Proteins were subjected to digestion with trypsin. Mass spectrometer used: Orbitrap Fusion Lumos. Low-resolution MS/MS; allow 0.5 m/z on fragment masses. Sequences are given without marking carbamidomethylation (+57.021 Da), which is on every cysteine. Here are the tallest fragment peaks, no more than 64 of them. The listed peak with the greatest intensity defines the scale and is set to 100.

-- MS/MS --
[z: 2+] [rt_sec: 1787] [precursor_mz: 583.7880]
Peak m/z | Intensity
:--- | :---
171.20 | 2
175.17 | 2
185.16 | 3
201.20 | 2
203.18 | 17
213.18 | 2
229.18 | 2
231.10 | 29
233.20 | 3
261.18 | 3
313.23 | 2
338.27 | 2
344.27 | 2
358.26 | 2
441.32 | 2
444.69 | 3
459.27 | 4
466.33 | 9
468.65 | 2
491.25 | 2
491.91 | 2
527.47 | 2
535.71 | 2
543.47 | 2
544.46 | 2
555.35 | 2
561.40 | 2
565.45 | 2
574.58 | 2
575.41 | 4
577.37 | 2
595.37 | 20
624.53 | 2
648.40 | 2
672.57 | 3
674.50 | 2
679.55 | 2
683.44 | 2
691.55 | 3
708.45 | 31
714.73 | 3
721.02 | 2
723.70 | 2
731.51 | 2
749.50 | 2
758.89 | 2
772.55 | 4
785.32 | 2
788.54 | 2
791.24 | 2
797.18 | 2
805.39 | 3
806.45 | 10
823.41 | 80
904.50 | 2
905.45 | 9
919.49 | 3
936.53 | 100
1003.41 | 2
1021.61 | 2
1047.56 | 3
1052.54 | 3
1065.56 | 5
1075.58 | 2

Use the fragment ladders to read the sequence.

With m/z 583.7880 and charge 2+, the precursor has a neutral mass of 1165.561 Da.

Stepping through the y ions from the C-terminus, beginning from water plus a proton (19.018):
y1 175.17: +156.15 = R
y2 338.27: +163.10 = Y
y3 466.33: +128.06 = K/Q
y4 595.37: +129.04 = E
y5 708.45: +113.08 = L/I
y6 823.41: +114.96 = D
y7 936.53: +113.12 = L/I
y8 1065.56: +129.03 = E
Mass difference, last y ion to MH+: 101.01 = T

b ions: N-terminus first, starting mass one proton (1.007):
b2 231.10: +230.09 = possibly D + D, or E + T, or M + V (order not shown)
b3 344.27: +113.17 = L/I
b4 459.27: +115.00 = D

Match: TEIDLEQYR, calculated mass 1165.562 Da. The mass differences alone cannot distinguish L from I or K from Q.

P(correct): 99%
Peak assignments: y1 at 175.17, a2 at 203.18, b2 at 231.10, y2 at 338.27, b3 at 344.27, b4-H2O at 441.32, b4 at 459.27, y3 at 466.33, y4 at 595.37, y5 at 708.45, y6-H2O at 805.39, y6-NH3 at 806.45, y6 at 823.41, y7-NH3 at 919.49, y7 at 936.53, y8-H2O at 1047.56, y8 at 1065.56